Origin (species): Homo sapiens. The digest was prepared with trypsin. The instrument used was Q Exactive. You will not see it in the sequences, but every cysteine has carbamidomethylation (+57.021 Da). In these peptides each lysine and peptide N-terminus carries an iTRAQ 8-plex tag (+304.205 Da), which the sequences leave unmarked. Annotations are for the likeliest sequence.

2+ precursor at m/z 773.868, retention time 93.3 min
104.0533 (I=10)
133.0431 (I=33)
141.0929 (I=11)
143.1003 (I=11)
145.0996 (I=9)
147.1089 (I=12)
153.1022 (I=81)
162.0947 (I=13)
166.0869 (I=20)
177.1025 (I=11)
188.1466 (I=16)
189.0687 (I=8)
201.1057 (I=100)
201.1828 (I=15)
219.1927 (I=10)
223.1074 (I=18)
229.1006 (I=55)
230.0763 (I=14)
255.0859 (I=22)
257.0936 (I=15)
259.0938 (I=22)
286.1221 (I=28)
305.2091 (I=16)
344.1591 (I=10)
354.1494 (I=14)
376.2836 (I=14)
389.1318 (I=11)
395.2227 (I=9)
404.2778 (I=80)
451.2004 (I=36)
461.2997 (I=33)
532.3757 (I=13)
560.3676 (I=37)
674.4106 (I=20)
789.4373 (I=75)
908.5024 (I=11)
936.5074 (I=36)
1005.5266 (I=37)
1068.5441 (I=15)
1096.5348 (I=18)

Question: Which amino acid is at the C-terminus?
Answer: F (phenylalanine).

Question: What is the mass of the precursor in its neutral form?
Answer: The m/z less the proton mass (1.00728), all multiplied by 2, is 1545.721 Da.

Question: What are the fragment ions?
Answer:
166.0869: y1
223.1074: y2
354.1494: y3
451.2004: y4
404.2778: b1
461.2997: b2
560.3676: b3
674.4106: b4
789.4373: b5
936.5074: b6
1096.5348: b7
376.2836: a1
532.3757: a3
1068.5441: a7
189.0687: int(MG)
201.1057: int(PM-CO)
229.1006: int(PM)
230.0763: int(ND)
286.1221: int(PMG)
389.1318: int(CPM)
104.0533: imm M
133.0431: imm C(cam)
305.2091: tag ion

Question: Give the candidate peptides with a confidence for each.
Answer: VGVNDFCPMGF
Posterior probability: 0.99
Also possible: -